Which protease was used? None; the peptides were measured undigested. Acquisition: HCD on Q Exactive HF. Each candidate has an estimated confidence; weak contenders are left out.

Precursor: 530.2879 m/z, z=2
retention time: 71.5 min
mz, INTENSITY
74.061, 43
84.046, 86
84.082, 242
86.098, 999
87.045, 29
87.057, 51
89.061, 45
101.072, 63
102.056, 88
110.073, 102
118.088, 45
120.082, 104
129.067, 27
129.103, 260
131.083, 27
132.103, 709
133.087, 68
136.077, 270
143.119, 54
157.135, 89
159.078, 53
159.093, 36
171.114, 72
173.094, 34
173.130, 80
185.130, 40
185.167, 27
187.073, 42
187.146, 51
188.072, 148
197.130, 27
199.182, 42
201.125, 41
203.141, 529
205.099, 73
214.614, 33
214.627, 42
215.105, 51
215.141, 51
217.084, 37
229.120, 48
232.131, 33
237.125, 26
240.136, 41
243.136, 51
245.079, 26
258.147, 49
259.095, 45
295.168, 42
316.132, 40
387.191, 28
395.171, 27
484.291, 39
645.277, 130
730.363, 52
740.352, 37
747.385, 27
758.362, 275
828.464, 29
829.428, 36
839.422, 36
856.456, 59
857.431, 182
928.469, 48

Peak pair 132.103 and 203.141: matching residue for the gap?
The gap equals 71.038 and corresponds to alanine (A), which has a residue mass of 71.037.

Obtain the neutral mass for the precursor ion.
1058.561 Da. Working: subtract the proton mass 1.00728 from the m/z, then multiply by 2.

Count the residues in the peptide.
9 amino acid residues.

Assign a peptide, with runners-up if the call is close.
KEEEELVAL
ID confidence: almost certain, 99%

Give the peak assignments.
84.046 = imm E-H2O, 84.082 = imm K-NH3, 86.098 = imm L/I, 102.056 = imm E, 132.103 = y1, 143.119 = int VA-CO, 171.114 = int VA, 185.130 = y2-H2O, 203.141 = y2, 215.141 = int EL-CO, 240.136 = b2-H2O, 243.136 = int EL, 258.147 = b2, 259.095 = int EE, 387.191 = b3, 645.277 = b5, 730.363 = a6, 740.352 = b6-H2O, 758.362 = b6, 829.428 = a7, 839.422 = b7-H2O, 857.431 = b7, 928.469 = b8

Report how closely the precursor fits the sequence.
Compared with the calculated m/z (530.2821), the error amounts to +11.0 ppm.